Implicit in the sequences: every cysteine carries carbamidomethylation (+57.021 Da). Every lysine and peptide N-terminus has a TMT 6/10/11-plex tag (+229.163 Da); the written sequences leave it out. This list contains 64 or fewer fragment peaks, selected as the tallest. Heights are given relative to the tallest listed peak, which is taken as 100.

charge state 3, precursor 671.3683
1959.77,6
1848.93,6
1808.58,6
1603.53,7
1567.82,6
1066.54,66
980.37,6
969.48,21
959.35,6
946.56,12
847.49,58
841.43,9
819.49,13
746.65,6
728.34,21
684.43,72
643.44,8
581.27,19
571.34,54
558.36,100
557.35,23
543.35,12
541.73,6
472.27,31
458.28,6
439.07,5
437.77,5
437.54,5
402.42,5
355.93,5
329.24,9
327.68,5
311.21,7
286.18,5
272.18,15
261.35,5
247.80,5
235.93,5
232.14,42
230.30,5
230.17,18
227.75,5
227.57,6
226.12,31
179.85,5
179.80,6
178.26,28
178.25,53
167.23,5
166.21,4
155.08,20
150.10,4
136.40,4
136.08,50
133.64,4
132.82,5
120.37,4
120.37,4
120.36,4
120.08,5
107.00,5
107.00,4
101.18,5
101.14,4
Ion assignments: 232.14 y2 +GR; 581.27 y5 +YAD; 728.34 y6 +F; 841.43 y7 +L; 969.48 y9 +GA; 1066.54 y10 +P; 472.27 b2 +QN; 571.34 b3 +V; 684.43 b4 +L; 847.49 b5 +Y; 946.56 b6 +V; 543.35 a3; 819.49 a5; 155.08 internal PG; 226.12 internal PGA; 120.08 imm(F); 136.08 imm(Y); 230.17 cleaved tag
Candidate: QNVLYVPGALFYADGR [99%]
Molecular formula: C91[13C]4H143N22[15N]O25
Calculated monoisotopic mass: 2011.0730 Da
Cleavages seen: 10 of 15
Source protein: Putative transcriptional regulator, GntR family (Dhaf_3288, B8G2F6)
Protein's organism: Desulfitobacterium hafniense
Observed mass: 2011.083 Da

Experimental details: Organism of origin: Desulfitobacterium hafniense DCB-2. Experimental condition: strain: DCB-2; material: cells; extract: OFF-Gel peptide fraction; fraction: 03. The peptides result from digestion with trypsin. Run on Orbitrap Fusion Lumos, fragmented with HCD.